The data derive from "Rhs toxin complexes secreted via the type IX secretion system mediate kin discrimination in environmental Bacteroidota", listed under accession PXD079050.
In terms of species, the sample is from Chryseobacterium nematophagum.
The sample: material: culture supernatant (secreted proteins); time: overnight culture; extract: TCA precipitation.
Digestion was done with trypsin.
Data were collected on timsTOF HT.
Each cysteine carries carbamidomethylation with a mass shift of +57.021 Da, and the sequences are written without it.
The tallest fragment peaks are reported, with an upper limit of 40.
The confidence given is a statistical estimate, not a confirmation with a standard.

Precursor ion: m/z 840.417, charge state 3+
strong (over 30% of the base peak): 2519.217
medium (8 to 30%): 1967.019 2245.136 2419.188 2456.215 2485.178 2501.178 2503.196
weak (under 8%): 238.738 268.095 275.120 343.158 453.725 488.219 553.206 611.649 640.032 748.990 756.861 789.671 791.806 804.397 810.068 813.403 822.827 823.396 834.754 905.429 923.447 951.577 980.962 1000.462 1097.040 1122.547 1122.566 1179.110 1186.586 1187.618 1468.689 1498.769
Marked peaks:
453.725  y8^2
553.206  b4
756.861  y13^2
804.397  y14-H2O^2
813.403  y14^2
1122.566  y19^2
1186.586  y20^2
1498.769  b12
1967.019  y17
2519.217  precursor
Sequence: M(+15.99)QNYLDLLQHIIDNGTDKTDR
P(correct): 90%
Formula: C106H171N31O38S; Explained intensity: 49%; Cleavages seen: 7 of 20; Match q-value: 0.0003; Protein match: Thymidylate synthase (thyA, A0A3M7TFS7); Location: 1-21; Taxon: Chryseobacterium nematophagum